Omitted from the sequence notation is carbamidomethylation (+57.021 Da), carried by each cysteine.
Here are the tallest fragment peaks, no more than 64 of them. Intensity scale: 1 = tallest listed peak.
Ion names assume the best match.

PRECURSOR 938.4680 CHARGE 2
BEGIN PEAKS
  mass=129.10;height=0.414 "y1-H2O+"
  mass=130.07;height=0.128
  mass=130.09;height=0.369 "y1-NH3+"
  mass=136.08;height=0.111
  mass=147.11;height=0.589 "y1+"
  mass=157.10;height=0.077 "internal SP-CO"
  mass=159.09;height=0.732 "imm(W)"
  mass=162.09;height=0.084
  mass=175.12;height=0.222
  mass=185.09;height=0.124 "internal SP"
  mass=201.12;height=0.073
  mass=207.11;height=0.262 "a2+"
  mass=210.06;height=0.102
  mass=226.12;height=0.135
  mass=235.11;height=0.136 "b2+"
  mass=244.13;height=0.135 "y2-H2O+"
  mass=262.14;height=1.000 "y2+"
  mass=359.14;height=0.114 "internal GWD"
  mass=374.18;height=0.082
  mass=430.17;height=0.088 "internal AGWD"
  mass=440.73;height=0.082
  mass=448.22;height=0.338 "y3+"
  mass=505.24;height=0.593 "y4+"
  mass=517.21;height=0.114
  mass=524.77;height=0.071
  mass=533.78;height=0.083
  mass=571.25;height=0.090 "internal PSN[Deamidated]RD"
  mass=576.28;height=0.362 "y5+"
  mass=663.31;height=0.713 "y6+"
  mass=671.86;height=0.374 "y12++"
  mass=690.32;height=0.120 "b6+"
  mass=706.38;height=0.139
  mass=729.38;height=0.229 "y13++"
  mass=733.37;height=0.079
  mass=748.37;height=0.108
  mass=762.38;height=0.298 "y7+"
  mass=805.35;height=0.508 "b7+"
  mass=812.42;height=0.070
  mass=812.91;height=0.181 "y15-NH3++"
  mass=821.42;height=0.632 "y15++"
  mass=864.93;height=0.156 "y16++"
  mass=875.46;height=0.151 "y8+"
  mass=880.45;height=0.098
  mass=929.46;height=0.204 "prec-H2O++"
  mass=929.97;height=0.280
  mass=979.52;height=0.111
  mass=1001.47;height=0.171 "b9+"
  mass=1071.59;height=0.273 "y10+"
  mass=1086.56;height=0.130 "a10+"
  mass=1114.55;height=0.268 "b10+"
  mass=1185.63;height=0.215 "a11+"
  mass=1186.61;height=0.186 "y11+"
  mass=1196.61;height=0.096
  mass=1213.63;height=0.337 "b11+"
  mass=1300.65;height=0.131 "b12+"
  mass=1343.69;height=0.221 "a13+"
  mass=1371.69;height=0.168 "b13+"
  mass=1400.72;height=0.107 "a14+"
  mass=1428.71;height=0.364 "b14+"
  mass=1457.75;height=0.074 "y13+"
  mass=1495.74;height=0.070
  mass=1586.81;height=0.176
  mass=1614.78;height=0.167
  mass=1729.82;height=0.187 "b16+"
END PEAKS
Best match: FSPSN[Deamidated]RDPVIVSAGWDK
Confidence: 0.90
Lower-ranked matches: none
Modified residues: deamidation on N5 | Backbone bonds with an ion: 14 of 16 | From protein: Small ribosomal subunit protein RACK1 (rack-1, Q21215) | Protein's organism: Caenorhabditis elegans | Observed mass: 1874.921 Da

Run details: Species in the dataset: Caenorhabditis elegans and Homo sapiens. The proteins underwent trypsin digestion. Acquisition details: instrument Q Exactive HF, fragmentation HCD.